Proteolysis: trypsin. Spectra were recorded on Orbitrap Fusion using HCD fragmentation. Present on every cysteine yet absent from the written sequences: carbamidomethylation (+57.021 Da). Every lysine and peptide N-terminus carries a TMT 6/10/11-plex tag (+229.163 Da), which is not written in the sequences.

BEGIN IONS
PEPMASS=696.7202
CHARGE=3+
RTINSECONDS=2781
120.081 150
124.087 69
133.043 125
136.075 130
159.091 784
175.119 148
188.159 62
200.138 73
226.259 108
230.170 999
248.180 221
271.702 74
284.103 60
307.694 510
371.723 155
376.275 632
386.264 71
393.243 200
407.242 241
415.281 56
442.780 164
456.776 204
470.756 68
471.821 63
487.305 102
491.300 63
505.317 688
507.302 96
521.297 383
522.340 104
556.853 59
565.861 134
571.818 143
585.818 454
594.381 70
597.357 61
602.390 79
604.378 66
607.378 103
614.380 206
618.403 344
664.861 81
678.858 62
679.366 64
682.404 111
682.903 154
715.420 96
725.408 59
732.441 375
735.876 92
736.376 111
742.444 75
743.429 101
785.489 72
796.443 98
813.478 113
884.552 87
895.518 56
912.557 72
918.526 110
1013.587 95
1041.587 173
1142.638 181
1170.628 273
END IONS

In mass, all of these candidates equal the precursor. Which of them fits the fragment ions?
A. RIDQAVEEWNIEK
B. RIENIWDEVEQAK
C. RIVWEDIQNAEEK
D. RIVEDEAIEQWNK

Answer: A, RIDQAVEEWNIEK. Per candidate, the matched b and y ions number 18 for A, 6 for B, 3 for C and 2 for D.

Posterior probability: 0.99
Explained peaks: 159.091 -> imm W, 230.170 -> intact tag, 307.694 -> b3++, 371.723 -> b4++, 376.275 -> y1, 407.242 -> b5++, 456.776 -> b6++, 487.305 -> y2-H2O, 505.317 -> y2, 521.297 -> b7++, 585.818 -> b8++, 597.357 -> b3-NH3, 614.380 -> b3, 618.403 -> y3, 664.861 -> y9-H2O++, 678.858 -> b9++, 715.420 -> y4-NH3, 725.408 -> b4-NH3, 732.441 -> y4, 735.876 -> b10++, 736.376 -> b10++ M+1, 742.444 -> b4, 796.443 -> b5-NH3, 813.478 -> b5, 895.518 -> b6-NH3, 918.526 -> y5, 1013.587 -> a7, 1041.587 -> b7, 1142.638 -> a8, 1170.628 -> b8